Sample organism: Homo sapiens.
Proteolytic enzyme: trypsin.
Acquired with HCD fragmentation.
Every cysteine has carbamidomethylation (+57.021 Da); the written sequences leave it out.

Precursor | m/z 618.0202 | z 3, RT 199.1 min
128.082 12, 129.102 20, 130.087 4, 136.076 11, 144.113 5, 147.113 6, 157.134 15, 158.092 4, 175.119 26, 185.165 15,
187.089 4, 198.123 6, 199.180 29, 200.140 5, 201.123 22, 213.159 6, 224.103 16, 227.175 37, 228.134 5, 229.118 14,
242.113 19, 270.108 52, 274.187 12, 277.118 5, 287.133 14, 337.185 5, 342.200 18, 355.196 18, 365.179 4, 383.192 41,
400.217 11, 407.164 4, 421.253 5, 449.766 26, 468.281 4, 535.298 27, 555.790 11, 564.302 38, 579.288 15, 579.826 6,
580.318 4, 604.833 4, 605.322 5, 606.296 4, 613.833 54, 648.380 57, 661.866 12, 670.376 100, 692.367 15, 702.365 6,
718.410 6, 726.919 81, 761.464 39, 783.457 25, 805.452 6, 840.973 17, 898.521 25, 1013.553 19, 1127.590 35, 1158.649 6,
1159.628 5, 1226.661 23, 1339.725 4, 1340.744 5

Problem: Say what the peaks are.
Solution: 175.119: y1+ +R; 274.187: y2+ +V; 421.253: y3+ +F; 535.298: y4+ +N; 648.380: y5+ +L; 761.464: y6+ +L; 898.521: y7+ +H; 449.766: y7++; 1013.553: y8+ +D; 1127.590: y9+ +N; 564.302: y9++; 1226.661: y10+ +V; 613.833: y10++; 1339.725: y11+ +L; 670.376: y11++; 726.919: y12++ +L; 783.457: y13++ +I; 840.973: y14++ +D; 287.133: b2+ +(carb)-KD; 400.217: b3+ +I; 158.092: y1-NH3+; 555.790: y9-NH3++; 604.833: y10-H2O++; 605.322: y10-NH3++; 661.866: y11-NH3++; 718.410: y12-NH3++; 270.108: b2-NH3+; 383.192: b3-NH3+; 144.113: a1+; 185.165: int(LV-CO); 199.180: int(IL-CO); 200.140: int(LN-CO); 201.123: int(DI-CO); 213.159: int(LV); 227.175: int(IL); 228.134: int(LN); 229.118: int(DI); 342.200: int(DIL)

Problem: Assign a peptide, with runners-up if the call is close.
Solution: (carb)-KDILLVNDHLLNFVR
Estimated confidence: 0.98

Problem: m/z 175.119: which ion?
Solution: Identity of m/z 175.119: y1+ - the last residue (R), charge 1+.

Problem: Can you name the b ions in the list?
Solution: b2 and b3.